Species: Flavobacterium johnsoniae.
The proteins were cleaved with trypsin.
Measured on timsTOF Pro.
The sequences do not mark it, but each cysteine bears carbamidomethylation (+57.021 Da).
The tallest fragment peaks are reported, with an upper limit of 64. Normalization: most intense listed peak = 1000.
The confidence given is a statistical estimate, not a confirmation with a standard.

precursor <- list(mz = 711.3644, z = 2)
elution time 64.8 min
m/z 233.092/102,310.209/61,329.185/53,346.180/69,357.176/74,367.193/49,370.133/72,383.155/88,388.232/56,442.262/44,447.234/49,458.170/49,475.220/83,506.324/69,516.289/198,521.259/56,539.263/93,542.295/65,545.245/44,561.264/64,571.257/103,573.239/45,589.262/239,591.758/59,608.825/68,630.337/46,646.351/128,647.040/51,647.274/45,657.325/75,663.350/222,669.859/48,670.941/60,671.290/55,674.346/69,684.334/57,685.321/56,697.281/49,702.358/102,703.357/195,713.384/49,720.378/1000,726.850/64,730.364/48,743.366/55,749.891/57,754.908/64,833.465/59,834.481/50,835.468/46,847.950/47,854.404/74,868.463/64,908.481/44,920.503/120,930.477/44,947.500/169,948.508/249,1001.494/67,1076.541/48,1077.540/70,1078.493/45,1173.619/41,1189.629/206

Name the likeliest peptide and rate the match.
{"TMLENIGFQNVR": "99%"}

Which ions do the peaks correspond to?
b2+: 233.09
b3+: 346.18
internal LEN: 357.18
y3+: 388.23
b4+: 475.22
y4+: 516.29
a5+: 561.26
b5-H2O+: 571.26
b5+: 589.26
y5+: 663.35
b6-H2O+: 684.33
b6-NH3+: 685.32
b6+: 702.36
y6-NH3+: 703.36
y6+: 720.38
y7+: 833.47
y8-NH3+: 930.48
y8+: 947.50
y9+: 1076.54
y10+: 1189.63

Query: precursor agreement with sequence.
Calc. m/z 711.3639, error +0.7 ppm.

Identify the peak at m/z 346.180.
The signal at m/z 346.180 corresponds to b3+, namely the first 3 residues (TML), charge 1+.

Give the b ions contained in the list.
b2, b3, b4, b5 and b6.